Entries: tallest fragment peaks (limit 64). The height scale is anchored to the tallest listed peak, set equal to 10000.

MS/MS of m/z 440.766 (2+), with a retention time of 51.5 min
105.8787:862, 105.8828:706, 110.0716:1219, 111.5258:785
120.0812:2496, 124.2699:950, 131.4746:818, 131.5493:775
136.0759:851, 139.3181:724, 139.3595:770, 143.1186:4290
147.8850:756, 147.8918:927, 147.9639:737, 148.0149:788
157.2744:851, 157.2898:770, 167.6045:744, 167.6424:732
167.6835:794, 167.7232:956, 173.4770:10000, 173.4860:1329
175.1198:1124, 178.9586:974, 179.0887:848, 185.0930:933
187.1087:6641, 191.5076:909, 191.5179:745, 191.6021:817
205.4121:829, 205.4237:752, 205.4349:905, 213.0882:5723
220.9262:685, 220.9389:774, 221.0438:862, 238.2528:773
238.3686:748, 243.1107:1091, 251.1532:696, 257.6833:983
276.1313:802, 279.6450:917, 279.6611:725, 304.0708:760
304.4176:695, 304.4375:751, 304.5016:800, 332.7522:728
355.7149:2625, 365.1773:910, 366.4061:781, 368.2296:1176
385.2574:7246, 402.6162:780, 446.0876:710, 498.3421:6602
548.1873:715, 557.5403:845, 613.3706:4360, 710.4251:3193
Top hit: GLPDIPIR 0.99
PTMs: none | Monoisotopic mass: 879.5178 Da | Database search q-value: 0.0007 | Protein: AsmA family protein (DVU_0815, Q72DW4) | Location: 642-649 | Taxon: Nitratidesulfovibrio vulgaris
Labelled peaks: 175.1198 y1 | 385.2574 y3 | 498.3421 y4 | 613.3706 y5 | 710.4251 y6 | 355.7149 y6^2+ | 368.2296 y3-NH3 | 143.1186 a2

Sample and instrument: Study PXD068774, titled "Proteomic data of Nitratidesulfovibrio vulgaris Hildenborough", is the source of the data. Sample source (organism): Nitratidesulfovibrio vulgaris str. Hildenborough. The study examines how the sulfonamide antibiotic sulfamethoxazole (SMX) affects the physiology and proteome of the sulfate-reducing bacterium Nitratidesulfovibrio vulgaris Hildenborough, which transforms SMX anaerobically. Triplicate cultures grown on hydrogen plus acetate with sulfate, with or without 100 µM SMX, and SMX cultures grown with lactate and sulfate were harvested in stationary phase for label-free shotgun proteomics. Sample details: strain: Hildenborough DSM 644; material: whole cell pellet; treatment: no sulfamethoxazole; dose: 0 µM; medium: hydrogen, acetate, sulfate; time: day 31, late stationary phase; extract: tryptic digest of crude extract. The proteins had been digested by trypsin. These are HCD spectra acquired on Orbitrap Fusion.